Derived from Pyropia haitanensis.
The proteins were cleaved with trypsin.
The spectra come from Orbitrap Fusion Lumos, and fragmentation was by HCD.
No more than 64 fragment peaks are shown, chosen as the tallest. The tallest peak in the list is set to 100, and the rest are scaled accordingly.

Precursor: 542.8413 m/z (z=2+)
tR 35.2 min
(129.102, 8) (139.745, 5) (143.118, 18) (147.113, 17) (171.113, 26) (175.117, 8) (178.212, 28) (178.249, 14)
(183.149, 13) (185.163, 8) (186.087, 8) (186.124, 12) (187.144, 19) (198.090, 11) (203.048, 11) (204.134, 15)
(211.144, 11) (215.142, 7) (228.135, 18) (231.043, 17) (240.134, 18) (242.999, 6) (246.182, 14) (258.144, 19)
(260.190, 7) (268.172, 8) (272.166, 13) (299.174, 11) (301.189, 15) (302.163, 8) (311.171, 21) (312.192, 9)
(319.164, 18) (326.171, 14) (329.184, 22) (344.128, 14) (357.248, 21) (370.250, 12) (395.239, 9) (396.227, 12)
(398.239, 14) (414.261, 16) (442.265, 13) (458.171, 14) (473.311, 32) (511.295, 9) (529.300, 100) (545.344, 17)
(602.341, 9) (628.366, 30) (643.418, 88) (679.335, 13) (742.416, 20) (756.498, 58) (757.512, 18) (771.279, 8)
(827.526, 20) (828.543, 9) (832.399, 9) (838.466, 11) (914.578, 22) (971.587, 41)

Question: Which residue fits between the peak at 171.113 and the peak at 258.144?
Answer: gap=87.031; residue=serine (S); residue mass=87.032

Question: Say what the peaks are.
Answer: y1+ +K = 147.11, y2+ +V = 246.18, y5+ +GGL = 473.31, y7+ +VA = 643.42, y8+ +L = 756.50, y9+ +A = 827.53, y10+ +S = 914.58, y11+ +G = 971.59, b2+ +LG = 171.11, b3+ +S = 258.14, b4+ +A = 329.18, b5+ +L = 442.27, y1-H2O+ = 129.10, b3-H2O+ = 240.13, b4-H2O+ = 311.17, a2+ = 143.12, a4+ = 301.19, internal AGG = 186.09, internal VAG = 228.14, internal AGGL = 299.17

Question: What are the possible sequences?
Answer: LGSALVAGGLVK (0.99)

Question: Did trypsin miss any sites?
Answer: None present.